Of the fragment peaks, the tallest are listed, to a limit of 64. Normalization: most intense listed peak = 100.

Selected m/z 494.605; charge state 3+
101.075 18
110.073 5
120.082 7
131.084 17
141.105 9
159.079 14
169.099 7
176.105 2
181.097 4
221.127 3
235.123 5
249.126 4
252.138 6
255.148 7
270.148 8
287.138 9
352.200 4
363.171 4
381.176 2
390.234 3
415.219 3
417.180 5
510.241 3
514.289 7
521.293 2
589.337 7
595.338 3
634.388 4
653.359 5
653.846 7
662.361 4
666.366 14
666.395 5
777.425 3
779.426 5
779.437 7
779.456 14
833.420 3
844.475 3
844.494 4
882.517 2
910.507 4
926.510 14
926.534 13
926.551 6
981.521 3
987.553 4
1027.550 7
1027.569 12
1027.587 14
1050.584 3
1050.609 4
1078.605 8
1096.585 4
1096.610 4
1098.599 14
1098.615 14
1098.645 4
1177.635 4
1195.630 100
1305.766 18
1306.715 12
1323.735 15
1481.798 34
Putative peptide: SAQPATFLARSPHV
P(correct): 0.99
Elemental formula: C66H104N20O19
Intensity explained: 66%
Backbone bonds with an ion: 10 of 13
Organism: Homo sapiens
Measured neutral mass: 1480.793 Da
Order not fixed by the main ion series: S1-A2, R10-S11, H13-V14
Identified fragments:
101.075 18 unknown
110.073 5 imm. H
120.082 7 imm. F
131.084 17 a2
141.105 9 internal PA-CO
159.079 14 b2
169.099 7 internal PA
176.105 2 unknown
181.097 4 unknown
221.127 3 internal TF-CO
235.123 5 internal PH
249.126 4 internal TF
252.138 6 internal PAT-H2O
255.148 7 y2
270.148 8 internal PAT
287.138 9 b3
352.200 4 y3
363.171 4 unknown
381.176 2 unknown
390.234 3 y7++
415.219 3 unknown
417.180 5 unknown
510.241 3 unknown
514.289 7 y9++
521.293 2 unknown
589.337 7 y11-H2O++
595.338 3 y5
634.388 4 unknown
653.359 5 y12-H2O++
653.846 7 y12-NH3++
662.361 4 y12++
666.366 14 y6
666.395 5 unknown
777.425 3 unknown
779.426 5 unknown
779.437 7 unknown
779.456 14 y7
833.420 3 unknown
844.475 3 unknown
844.494 4 unknown
882.517 2 unknown
910.507 4 unknown
926.510 14 y8
926.534 13 unknown
926.551 6 unknown
981.521 3 unknown
987.553 4 unknown
1027.550 7 unknown
1027.569 12 y9
1027.587 14 unknown
1050.584 3 unknown
1050.609 4 unknown
1078.605 8 unknown
1096.585 4 unknown
1096.610 4 unknown
1098.599 14 y10
1098.615 14 unknown
1098.645 4 unknown
1177.635 4 y11-H2O
1195.630 100 y11
1305.766 18 unknown
1306.715 12 y12-NH3
1323.735 15 y12
1481.798 34 parent

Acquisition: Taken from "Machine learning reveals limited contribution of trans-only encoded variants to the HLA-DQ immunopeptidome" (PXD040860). The sample is from Homo sapiens. Conditions of this sample: run type: fraction series; strain: IHW09100; material: HLA-homozygous B lymphoblastoid cells; medium: RPMI with 15% fetal bovine serum and sodium pyruvate; extract: HLA-DQ-bound peptides (SPVL3 antibody affinity eluate); fraction: RP-HPLC fraction 20. Enzyme field: none; sample not digested. Source instrument: TripleTOF 5600.